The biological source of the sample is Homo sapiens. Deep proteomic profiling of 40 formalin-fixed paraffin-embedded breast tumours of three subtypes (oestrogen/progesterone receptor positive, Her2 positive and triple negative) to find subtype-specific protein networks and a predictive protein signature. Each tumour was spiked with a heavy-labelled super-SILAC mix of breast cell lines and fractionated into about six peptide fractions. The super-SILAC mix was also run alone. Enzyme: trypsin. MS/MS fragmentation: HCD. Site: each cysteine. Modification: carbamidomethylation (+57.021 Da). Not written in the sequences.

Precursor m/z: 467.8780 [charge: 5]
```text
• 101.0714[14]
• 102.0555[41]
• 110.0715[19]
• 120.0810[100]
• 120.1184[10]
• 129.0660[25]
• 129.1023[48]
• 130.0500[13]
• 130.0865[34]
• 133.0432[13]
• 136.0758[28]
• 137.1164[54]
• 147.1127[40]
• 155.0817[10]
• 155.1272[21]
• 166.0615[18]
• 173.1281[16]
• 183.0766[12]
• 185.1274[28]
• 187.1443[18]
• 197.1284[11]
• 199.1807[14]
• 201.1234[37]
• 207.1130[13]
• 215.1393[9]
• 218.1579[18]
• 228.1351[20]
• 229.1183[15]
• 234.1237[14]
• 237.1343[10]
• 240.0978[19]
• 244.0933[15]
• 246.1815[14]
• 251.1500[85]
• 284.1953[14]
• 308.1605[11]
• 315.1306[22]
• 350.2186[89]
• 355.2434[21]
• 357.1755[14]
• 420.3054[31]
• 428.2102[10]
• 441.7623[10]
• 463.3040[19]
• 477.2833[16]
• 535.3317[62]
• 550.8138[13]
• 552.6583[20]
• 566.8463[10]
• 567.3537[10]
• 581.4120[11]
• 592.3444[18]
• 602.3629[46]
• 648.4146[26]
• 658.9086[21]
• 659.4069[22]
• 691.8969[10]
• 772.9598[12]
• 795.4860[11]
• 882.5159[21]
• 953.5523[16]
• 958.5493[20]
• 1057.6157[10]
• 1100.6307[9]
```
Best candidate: IHVLEAQDLIAKDRFLGGLVK
Chance of being right: 99%
Modifications: none | Molecular formula: C107H179N29O29 | Calculated mass: 2334.3424 Da | Mass error: +4.8 ppm | Bonds covered: 10 of 20 | Protein match: Extended synaptotagmin-1 (ESYT1, Q9BSJ8) | Position in protein: 651-671
Peak annotations:
101.0714: imm Q
102.0555: imm E
110.0715: imm H
120.0810: imm F
129.1023: y_1-H2O
130.0865: y_1-NH3
147.1127: y_1
228.1351: int. LGG
246.1815: y_2
251.1500: b_2
315.1306: int. AQD
350.2186: b_3
357.1755: int. QDL
463.3040: b_4
566.8463: y_10++
592.3444: b_5
602.3629: y_11++
658.9086: y_12++
659.4069: y_12++ iso1
772.9598: y_14++